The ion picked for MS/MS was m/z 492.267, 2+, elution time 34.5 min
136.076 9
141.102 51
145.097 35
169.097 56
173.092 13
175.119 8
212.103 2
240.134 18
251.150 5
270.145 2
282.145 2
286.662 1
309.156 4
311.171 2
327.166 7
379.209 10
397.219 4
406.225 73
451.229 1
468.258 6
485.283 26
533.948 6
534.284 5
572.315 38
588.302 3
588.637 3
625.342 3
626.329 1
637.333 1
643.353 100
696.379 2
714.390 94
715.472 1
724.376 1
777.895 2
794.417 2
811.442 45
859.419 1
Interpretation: ATPATAQAPR
Chance of being right: 0.35
Other possibilities: TAPPDGAAKR [0.15]
Neutral mass: 982.519 Da
Ion assignments, assuming the first:
int(PA-CO): 141.102
a2: 145.097
int(PA): 169.097
b2: 173.092
y1: 175.119
b3: 270.145
y8-H2O²⁺: 397.219
y8²⁺: 406.225
y6-H2O: 625.342
y6-NH3: 626.329
y6: 643.353
y7-H2O: 696.379
y7: 714.390
y8-NH3: 794.417
y8: 811.442

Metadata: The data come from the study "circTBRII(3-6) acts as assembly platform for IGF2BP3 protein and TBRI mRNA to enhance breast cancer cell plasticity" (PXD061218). The sample derives from Homo sapiens. Sample details: strain: MDA-MB-231; material: cell lysate; extract: RNA pull-down with biotinylated antisense probe, on-bead tryptic digest. Digestion: trypsin. Note that the data were acquired on Orbitrap Exploris 480 with HCD fragmentation.